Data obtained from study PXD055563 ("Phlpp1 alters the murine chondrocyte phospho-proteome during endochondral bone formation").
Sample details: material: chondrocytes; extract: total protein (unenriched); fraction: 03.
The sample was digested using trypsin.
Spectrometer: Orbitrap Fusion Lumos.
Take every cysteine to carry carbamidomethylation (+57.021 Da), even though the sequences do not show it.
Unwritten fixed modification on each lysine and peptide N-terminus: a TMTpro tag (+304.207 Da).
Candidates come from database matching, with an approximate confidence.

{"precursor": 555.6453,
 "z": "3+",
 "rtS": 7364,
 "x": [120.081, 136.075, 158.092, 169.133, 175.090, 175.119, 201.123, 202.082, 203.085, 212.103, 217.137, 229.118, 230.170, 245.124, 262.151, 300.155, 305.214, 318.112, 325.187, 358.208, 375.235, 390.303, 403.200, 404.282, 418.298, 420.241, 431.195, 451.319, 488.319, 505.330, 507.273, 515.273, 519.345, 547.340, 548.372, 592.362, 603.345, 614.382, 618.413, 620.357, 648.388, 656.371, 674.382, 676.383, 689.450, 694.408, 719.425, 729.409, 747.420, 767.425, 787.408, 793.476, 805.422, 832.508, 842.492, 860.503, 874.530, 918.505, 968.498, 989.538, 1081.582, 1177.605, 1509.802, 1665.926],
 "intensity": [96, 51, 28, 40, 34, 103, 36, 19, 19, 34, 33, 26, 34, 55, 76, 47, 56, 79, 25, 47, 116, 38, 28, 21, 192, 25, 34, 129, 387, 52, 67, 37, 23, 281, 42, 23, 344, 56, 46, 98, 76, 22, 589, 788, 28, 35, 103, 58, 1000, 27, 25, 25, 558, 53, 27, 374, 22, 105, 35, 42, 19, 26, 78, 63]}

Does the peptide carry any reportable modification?
No.

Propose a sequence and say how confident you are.
LEEALMADILSR (near certain, 99%)

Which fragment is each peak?
m/z 158.092: y1-NH3
m/z 175.090: internal MA-CO
m/z 175.119: y1
m/z 201.123: internal LS
m/z 203.085: internal MA
m/z 229.118: internal DI
m/z 245.124: y2-NH3
m/z 262.151: y2
m/z 300.155: internal ADI
m/z 305.214: whole tag
m/z 318.112: internal MAD
m/z 358.208: y3-NH3
m/z 375.235: y3
m/z 390.303: a1
m/z 418.298: b1
m/z 431.195: internal LMAD
m/z 488.319: y4
m/z 519.345: a2
m/z 547.340: b2
m/z 603.345: y5
m/z 648.388: a3
m/z 656.371: y6-H2O
m/z 674.382: y6
m/z 676.383: b3
m/z 719.425: a4
m/z 729.409: b4-H2O
m/z 747.420: b4
m/z 787.408: y7-H2O
m/z 805.422: y7
m/z 832.508: a5
m/z 842.492: b5-H2O
m/z 860.503: b5
m/z 918.505: y8
m/z 989.538: y9
m/z 1177.605: b8

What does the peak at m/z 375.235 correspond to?
Assignment for m/z 375.235: y3, i.e. the last 3 residues (LSR), charge 1+.